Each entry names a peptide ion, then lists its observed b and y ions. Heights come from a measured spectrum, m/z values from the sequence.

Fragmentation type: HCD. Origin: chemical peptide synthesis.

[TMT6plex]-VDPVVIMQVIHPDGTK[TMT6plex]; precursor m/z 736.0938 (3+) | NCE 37
325.190 | 3 (y4(2+))
329.239 | 8 (b1)
373.716 | 7 (y5(2+))
376.276 | 12 (y1)
442.245 | 11 (y6(2+))
444.266 | 30 (b2)
477.323 | 5 (y2)
498.787 | 1 (y7(2+))
534.345 | 37 (y3)
541.318 | 2 (b3)
548.322 | 1 (y8(2+))
640.387 | 15 (b4)
649.372 | 15 (y4)
730.928 | 3 (b11(2+))
734.413 | 1 (y11(2+))
739.455 | 44 (b5)
746.425 | 100 (y5)
836.968 | 1 (b13(2+))
852.539 | 34 (b6)
865.479 | 5 (b14(2+))
882.008 | 2 (y14(2+))
883.484 | 24 (y6)
939.521 | 1 (y15(2+))
983.580 | 14 (b7)
996.568 | 11 (y7)
1095.636 | 3 (y8)
1111.638 | 17 (b8)
1210.707 | 14 (b9)
1223.695 | 1 (y9)
1323.791 | 10 (b10)
1354.735 | 1 (y10)

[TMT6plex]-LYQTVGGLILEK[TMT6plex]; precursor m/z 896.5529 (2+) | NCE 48
343.254 | 100 (b1)
376.276 | 40 (y1)
505.318 | 17 (y2)
506.318 | 37 (b2)
618.402 | 12 (y3)
634.376 | 30 (b3)
731.486 | 4 (y4)
735.424 | 16 (b4)
834.492 | 5 (b5)
891.514 | 6 (b6)
901.592 | 1 (y6)
948.535 | 12 (b7)
958.613 | 3 (y7)
1061.619 | 4 (b8)

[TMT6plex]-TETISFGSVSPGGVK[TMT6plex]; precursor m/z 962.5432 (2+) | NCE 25
331.218 | 16 (b1)
376.276 | 96 (y1)
460.260 | 29 (b2)
475.344 | 16 (y2)
532.366 | 8 (y3)
561.308 | 26 (b3)
589.387 | 4 (y4)
674.392 | 56 (b4)
686.440 | 100 (y5)
761.424 | 30 (b5)
773.472 | 73 (y6)
872.540 | 15 (y7)
908.493 | 34 (b6)
959.572 | 22 (y8)
965.514 | 16 (b7)
1016.594 | 47 (y9)
1052.546 | 19 (b8)
1151.615 | 38 (b9)
1163.662 | 20 (y10)
1238.647 | 48 (b10)
1250.694 | 47 (y11)
1363.778 | 10 (y12)
1392.721 | 5 (b12)
1449.742 | 9 (b13)
1464.826 | 15 (y13)
1548.811 | 16 (b14)
1593.869 | 5 (y14)

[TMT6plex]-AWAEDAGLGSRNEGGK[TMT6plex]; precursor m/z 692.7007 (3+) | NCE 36
301.207 | 34 (b1)
376.276 | 25 (y1)
433.297 | 9 (y2)
487.287 | 15 (b2)
488.772 | 2 (y7(2+))
490.319 | 25 (y3)
517.283 | 3 (y8(2+))
558.324 | 8 (b3)
573.825 | 2 (y9(2+))
602.336 | 5 (y10(2+))
619.361 | 9 (y4)
637.854 | 100 (y11(2+))
672.349 | 11 (b11(2+))
687.366 | 22 (b4)
695.368 | 13 (y12(2+))
729.370 | 4 (b12(2+))
733.404 | 15 (y5)
759.889 | 9 (y13(2+))
793.892 | 12 (b13(2+))
795.408 | 20 (y14(2+))
802.393 | 50 (b5)
873.430 | 10 (b6)
888.447 | 35 (y15(2+))
930.452 | 21 (b7)
1033.559 | 3 (y8)
1043.536 | 7 (b8)
1100.557 | 8 (b9)
1187.589 | 3 (b10)
1274.701 | 3 (y11)

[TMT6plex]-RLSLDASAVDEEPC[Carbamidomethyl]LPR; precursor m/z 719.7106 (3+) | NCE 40
175.119 | 16 (y1)
193.639 | 3 (b1(2+))
272.172 | 23 (y2)
293.697 | 5 (b3(2+))
321.673 | 7 (y5(2+))
350.239 | 2 (b4(2+))
385.256 | 8 (y3)
407.753 | 100 (b5(2+))
443.271 | 19 (b6(2+))
486.787 | 52 (b7(2+))
522.306 | 26 (b8(2+))
545.286 | 12 (y4)
571.840 | 7 (b9(2+))
586.387 | 4 (b3)
629.354 | 38 (b10(2+))
642.339 | 91 (y5)
693.875 | 10 (b11(2+))
699.471 | 3 (b4)
758.396 | 4 (b12(2+))
771.382 | 16 (y6)
814.498 | 32 (b5)
885.536 | 8 (b6)
900.424 | 29 (y7)
972.568 | 15 (b7)
992.006 | 2 (b16(2+))
1043.605 | 15 (b8)
1142.673 | 2 (b9)
1185.557 | 6 (y10)
1257.700 | 8 (b10)
1272.589 | 4 (y11)
1343.626 | 6 (y12)
1386.743 | 2 (b11)

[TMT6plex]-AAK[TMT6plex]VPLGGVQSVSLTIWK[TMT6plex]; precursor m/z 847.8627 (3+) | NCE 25
376.276 | 33 (y1)
414.789 | 22 (b4(2+))
519.857 | 11 (b6(2+))
562.355 | 100 (y2)
626.413 | 44 (b9(2+))
675.439 | 33 (y3)
690.442 | 56 (b10(2+))
733.958 | 44 (b11(2+))
776.487 | 56 (y4)
783.493 | 89 (b12(2+))
827.009 | 44 (b13(2+))
883.551 | 56 (b14(2+))
889.571 | 22 (y5)
934.074 | 67 (b15(2+))
976.603 | 67 (y6)
990.617 | 56 (b16(2+))
1075.671 | 11 (y7)
1162.703 | 22 (y8)
1290.762 | 11 (y9)

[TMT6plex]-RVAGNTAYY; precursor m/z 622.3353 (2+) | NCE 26
182.081 | 8 (y1)
345.145 | 22 (y2)
364.224 | 2 (b5(2+))
386.271 | 1 (b1)
414.748 | 14 (b6(2+))
450.267 | 59 (b7(2+))
531.798 | 100 (b8(2+))
556.377 | 1 (b3)
727.441 | 2 (b5)
828.489 | 5 (b6)
899.526 | 42 (b7)
1062.589 | 10 (b8)

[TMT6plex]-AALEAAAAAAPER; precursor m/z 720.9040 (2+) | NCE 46
175.119 | 100 (y1)
301.207 | 78 (b1)
304.162 | 3 (y2)
372.244 | 76 (b2)
401.214 | 28 (y3)
472.251 | 13 (y4)
485.328 | 37 (b3)
543.289 | 9 (y5)
614.371 | 77 (b4)
685.408 | 74 (b5)
756.445 | 53 (b6)
827.482 | 42 (b7)
898.520 | 13 (b8)
956.480 | 7 (y10)
969.557 | 4 (b9)
1069.564 | 3 (y11)
1140.601 | 6 (y12)
1266.689 | 3 (b12)

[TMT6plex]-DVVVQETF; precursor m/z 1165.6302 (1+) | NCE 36
166.086 | 2 (y1)
267.134 | 1 (y2)
345.197 | 72 (b1)
444.266 | 94 (b2)
543.334 | 100 (b3)
642.402 | 37 (b4)
770.461 | 18 (b5)
899.504 | 8 (b6)
1000.551 | 1 (b7)

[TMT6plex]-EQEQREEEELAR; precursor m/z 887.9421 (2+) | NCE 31
175.119 | 100 (y1)
246.156 | 8 (y2)
359.240 | 57 (y3)
487.271 | 10 (b2)
488.283 | 56 (y4)
580.289 | 21 (y9(2+))
616.314 | 40 (b3)
617.325 | 43 (y5)
708.839 | 98 (y11(2+))
744.373 | 11 (b4)
746.368 | 21 (y6)
765.368 | 14 (b10(2+))
800.886 | 32 (b11(2+))
875.411 | 19 (y7)
900.474 | 8 (b5)
1029.516 | 16 (b6)
1158.559 | 25 (b7)
1159.570 | 35 (y9)
1287.601 | 40 (b8)
1288.613 | 20 (y10)
1416.671 | 30 (y11)
1600.765 | 38 (b11)

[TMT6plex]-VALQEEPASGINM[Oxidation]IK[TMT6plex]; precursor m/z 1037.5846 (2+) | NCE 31
329.239 | 54 (b1)
376.276 | 58 (y1)
400.276 | 47 (b2)
489.360 | 13 (y2)
513.360 | 44 (b3)
588.336 | 3 (y9(2+))
636.395 | 6 (y3)
641.418 | 38 (b4)
750.438 | 14 (y4)
770.461 | 49 (b5)
899.504 | 100 (b6)
920.544 | 7 (y6)
1007.576 | 13 (y7)
1067.593 | 14 (b8)
1078.613 | 4 (y8)
1154.625 | 9 (b9)
1175.666 | 51 (y9)
1211.647 | 7 (b10)
1304.708 | 14 (y10)
1324.731 | 11 (b11)
1433.751 | 10 (y11)
1438.774 | 5 (b12)
1561.809 | 6 (y12)
1674.893 | 5 (y13)
1698.893 | 3 (b14)